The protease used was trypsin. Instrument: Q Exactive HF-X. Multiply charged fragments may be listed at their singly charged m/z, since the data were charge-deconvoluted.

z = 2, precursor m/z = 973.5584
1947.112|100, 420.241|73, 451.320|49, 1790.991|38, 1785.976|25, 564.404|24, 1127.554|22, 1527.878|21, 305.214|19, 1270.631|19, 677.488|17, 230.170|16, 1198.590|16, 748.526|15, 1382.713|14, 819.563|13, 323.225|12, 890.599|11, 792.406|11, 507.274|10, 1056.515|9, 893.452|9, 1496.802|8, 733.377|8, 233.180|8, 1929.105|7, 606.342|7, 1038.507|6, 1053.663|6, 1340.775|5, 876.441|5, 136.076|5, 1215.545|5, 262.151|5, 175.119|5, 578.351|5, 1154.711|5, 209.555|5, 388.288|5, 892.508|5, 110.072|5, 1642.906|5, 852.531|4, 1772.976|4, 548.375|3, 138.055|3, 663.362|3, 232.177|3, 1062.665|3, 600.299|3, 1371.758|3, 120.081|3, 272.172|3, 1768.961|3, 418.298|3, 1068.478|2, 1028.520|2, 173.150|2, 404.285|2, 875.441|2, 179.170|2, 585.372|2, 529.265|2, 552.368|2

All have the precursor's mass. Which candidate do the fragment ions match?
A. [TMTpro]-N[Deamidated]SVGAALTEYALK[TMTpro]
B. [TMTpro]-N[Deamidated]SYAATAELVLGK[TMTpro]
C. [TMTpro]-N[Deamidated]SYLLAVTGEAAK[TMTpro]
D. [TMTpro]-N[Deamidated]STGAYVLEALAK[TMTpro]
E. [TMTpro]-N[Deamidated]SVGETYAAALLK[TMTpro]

Option E: [TMTpro]-N[Deamidated]SVGETYAAALLK[TMTpro].

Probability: 99%
Interpreted peaks: y1 = 451.32, y2 = 564.40, y3 = 677.49, y4 = 748.53, y5 = 819.56, y6 = 890.60, y7 = 1053.66, y8 = 1154.71, y10 = 1340.78, b1 = 420.24, b2 = 507.27, b3 = 606.34, b4 = 663.36, b5 = 792.41, b6 = 893.45, b7 = 1056.52, b8 = 1127.55, b9 = 1198.59, b11 = 1382.71, b6-H2O = 875.44, b7-H2O = 1038.51, a3 = 578.35, a7 = 1028.52, Y immonium = 136.08, cleaved tag = 305.21